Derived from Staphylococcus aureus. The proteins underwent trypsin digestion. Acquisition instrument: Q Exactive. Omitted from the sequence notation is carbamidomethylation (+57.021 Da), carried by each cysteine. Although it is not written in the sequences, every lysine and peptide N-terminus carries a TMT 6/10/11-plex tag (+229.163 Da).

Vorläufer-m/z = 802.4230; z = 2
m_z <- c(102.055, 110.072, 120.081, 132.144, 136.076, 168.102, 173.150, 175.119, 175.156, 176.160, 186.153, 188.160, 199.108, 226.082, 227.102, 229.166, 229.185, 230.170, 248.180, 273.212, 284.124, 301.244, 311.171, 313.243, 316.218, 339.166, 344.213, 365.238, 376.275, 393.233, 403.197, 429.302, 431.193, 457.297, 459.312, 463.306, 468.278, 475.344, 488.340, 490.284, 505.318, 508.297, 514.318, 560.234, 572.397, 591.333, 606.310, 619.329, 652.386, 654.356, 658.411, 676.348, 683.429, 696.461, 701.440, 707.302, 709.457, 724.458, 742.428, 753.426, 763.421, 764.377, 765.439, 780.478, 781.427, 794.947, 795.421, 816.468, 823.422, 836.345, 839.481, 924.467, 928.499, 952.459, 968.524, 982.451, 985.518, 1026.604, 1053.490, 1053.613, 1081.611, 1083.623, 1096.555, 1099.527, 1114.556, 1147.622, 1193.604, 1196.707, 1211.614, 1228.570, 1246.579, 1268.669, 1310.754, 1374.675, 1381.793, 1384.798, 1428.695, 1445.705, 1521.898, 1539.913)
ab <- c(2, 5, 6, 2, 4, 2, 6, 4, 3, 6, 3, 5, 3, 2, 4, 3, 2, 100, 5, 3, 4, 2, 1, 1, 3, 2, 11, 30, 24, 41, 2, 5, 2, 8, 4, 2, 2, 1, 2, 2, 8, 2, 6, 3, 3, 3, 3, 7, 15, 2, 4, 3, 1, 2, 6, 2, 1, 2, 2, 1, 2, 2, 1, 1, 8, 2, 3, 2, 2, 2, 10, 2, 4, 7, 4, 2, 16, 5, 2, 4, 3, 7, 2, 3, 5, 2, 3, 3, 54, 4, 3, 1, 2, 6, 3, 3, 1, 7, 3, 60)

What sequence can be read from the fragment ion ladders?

Since the precursor at m/z 802.4230 has charge 2+, its neutral mass is 1602.831 Da.

In the y series, reading runs from the C-terminus and begins at water plus a proton (19.018):
y1 376.275: +357.257 = K(+229.16)
y2 505.318: +129.043 = E
y3 652.386: +147.068 = F
y4 781.427: +129.041 = E
y5 928.499: +147.072 = F
y6 985.518: +57.019 = G
y7 1114.556: +129.038 = E
y8 1211.614: +97.058 = P
The whole peptide (MH+) lies 392.22 above the last y ion, matching Y with the terminal +229.16

Reading from the N-terminal end, the b series starts at a proton (1.007):
b1 393.233: +392.226 = Y with the terminal +229.16
b2 490.284: +97.051 = P
b3 619.329: +129.045 = E
b4 676.348: +57.019 = G
b5 823.422: +147.074 = F
b6 952.459: +129.037 = E
b7 1099.527: +147.068 = F
b8 1228.570: +129.043 = E
MH+ - H2O - last b ion: 357.26 = K(+229.16)

Peptide match YPEGFEFEK; calc. mass 1602.834 Da.

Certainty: 0.99
Peak annotations: 230.17 -> intact tag, 1211.61 -> y8, 393.23 -> b1, 365.24 -> a1, 376.28 -> y1, 985.52 -> y6, 652.39 -> y3, 781.43 -> y4, 505.32 -> y2, 619.33 -> b3, 952.46 -> b6, 120.08 -> F immonium, 1114.56 -> y7, 136.08 -> Y immonium, 1228.57 -> b8, 928.50 -> y5, 284.12 -> int. PEG, 1193.60 -> y8-H2O, 676.35 -> b4, 795.42 -> a5, 591.33 -> a3, 1099.53 -> b7, 560.23 -> int. PEGFE, 606.31 -> y8++, 823.42 -> b5, 490.28 -> b2, 707.30 -> int. PEGFEF, 102.06 -> E immonium, 924.47 -> a6, 763.42 -> y4-H2O, 431.19 -> int. PEGF, 1096.56 -> y7-H2O